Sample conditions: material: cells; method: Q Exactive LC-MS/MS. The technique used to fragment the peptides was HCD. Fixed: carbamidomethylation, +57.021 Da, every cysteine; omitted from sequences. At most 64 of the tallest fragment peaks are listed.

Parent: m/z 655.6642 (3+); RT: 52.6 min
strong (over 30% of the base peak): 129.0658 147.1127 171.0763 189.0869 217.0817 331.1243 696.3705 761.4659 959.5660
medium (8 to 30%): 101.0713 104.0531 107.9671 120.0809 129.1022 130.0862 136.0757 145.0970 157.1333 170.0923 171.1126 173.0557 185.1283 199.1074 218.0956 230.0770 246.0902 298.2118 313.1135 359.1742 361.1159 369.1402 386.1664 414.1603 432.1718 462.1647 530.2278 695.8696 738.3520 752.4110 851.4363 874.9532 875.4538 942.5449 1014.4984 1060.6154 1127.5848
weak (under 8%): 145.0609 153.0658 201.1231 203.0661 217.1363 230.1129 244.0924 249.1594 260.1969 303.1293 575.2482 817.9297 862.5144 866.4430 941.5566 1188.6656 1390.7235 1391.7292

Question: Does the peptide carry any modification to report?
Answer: No.

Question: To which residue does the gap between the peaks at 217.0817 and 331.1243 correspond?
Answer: gap=114.0426; residue=asparagine (N); residue mass=114.0429

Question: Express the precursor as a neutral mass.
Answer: The m/z less the proton mass (1.00728), all multiplied by 3, is 1963.971 Da.

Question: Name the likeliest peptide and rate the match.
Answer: TDNMLSDQTPTPTRFLK
Confidence: 99%
Alternative assignments: none

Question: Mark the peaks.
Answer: 101.0713 [imm Q], 104.0531 [imm M], 120.0809 [imm F], 129.1022 [y1-18], 130.0862 [y1-17], 147.1127 [y1], 171.1126 [int. TP-28], 189.0869 [a2], 199.1074 [int. TP], 201.1231 [int. LS], 203.0661 [int. SD], 217.0817 [b2], 218.0956 [int. NM-28], 230.0770 [int. DN], 230.1129 [int. QT], 244.0924 [int. DQ], 246.0902 [int. NM], 260.1969 [y2], 303.1293 [a3], 313.1135 [b3-18], 331.1243 [b3], 359.1742 [int. NML], 361.1159 [int. DNM], 432.1718 [int. SDQT], 462.1647 [b4], 575.2482 [b5], 695.8696 [y12^2], 696.3705 [y12^2 iso1], 752.4110 [y13^2], 761.4659 [y6], 817.9297 [y14^2], 862.5144 [y7], 866.4430 [y15-17^2], 874.9532 [y15^2], 875.4538 [y15^2 iso1], 941.5566 [y8-18], 942.5449 [y8-17], 959.5660 [y8], 1060.6154 [y9], 1188.6656 [y10], 1390.7235 [y12], 1391.7292 [y12 iso1]

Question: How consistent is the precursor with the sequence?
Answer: The error is +1.8 ppm, given a calculated m/z of 655.6631.

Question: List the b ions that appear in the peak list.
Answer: b2, b3, b4 and b5.

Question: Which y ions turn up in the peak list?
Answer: y1, y2, y6, y7, y8, y9, y10, y12, y13, y14 and y15.

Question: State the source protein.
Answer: Cyclic AMP-responsive element-binding protein 5 (CREB5, Q02930), residues 51 to 67.